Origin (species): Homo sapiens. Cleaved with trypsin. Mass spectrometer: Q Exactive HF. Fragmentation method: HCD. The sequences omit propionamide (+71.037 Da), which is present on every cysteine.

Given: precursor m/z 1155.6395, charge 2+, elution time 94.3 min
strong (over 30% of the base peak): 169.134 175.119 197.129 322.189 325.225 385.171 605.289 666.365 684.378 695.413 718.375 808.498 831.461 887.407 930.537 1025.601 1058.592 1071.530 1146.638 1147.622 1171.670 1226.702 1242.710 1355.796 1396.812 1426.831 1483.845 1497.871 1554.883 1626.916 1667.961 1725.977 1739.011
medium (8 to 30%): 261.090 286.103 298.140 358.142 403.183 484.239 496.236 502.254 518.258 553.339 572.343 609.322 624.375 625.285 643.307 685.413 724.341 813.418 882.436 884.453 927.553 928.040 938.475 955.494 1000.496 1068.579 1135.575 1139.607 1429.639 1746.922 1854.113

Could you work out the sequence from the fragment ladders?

The neutral mass of the precursor (m/z 1155.6395, 2+) is 2309.264 Da.

Here is the y series, read from the C-terminus and starting from water plus a proton (19.018):
y? 518.258: +499.240 = a gap, left open
y? 605.289: +87.031 = S
y? 718.375: +113.086 = L/I
y? 831.461: +113.086 = L/I
y? 930.537: +99.076 = V
y? 1058.592: +128.055 = Q
y? 1171.670: +113.078 = L/I
y? 1242.710: +71.040 = A
y? 1355.796: +113.086 = L/I
y? 1426.831: +71.035 = A
y? 1497.871: +71.040 = A
y? 1626.916: +129.045 = E
y? 1725.977: +99.061 = V
Gap from the last y ion to MH+: 584.29 = a gap, left open

For the b series, read from the N-terminus and start from a proton (1.007):
b2 261.090: +260.083 = possibly E + M
b3 358.142: +97.052 = P
b? 684.378: +326.236 = a gap, left open
b? 813.418: +129.040 = E
b? 884.453: +71.035 = A
b? 955.494: +71.041 = A
b? 1068.579: +113.085 = L/I
b? 1139.607: +71.028 = A

Across the two ladders, b 358.142 to the complement of y 1725.977: 227.16 = possibly K + V

Partial sequence: <gap 260.083>P<gap 227.16>VEAALALQVLLS<gap 499.240>. Read L as L or I.

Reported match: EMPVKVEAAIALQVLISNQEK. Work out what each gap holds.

Gap 260.083 -> EM (260.083)
Gap 227.16 -> VK (227.163)
Gap 499.240 -> NQEK (499.239)
The whole peptide comes to 2309.266 Da, against 2309.264 measured.

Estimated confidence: 0.99
Peak identities: 169.13 -> internal PV-CO | 197.13 -> internal PV | 261.09 -> b2+ | 325.23 -> internal PVK | 358.14 -> b3+ | 518.26 -> y4+ | 553.34 -> internal PVKVE | 605.29 -> y5+ | 624.38 -> internal PVKVEA | 666.37 -> b6-H2O+ | 684.38 -> b6+ | 718.38 -> y6+ | 813.42 -> b7+ | 831.46 -> y7+ | 884.45 -> b8+ | 927.55 -> y17++ | 930.54 -> y8+ | 938.48 -> b9-NH3+ | 955.49 -> b9+ | 1025.60 -> y19++ | 1058.59 -> y9+ | 1068.58 -> b10+ | 1139.61 -> b11+ | 1146.64 -> precursor-H2O++ | 1171.67 -> y10+ | 1242.71 -> y11+ | 1355.80 -> y12+ | 1426.83 -> y13+ | 1497.87 -> y14+ | 1626.92 -> y15+ | 1725.98 -> y16+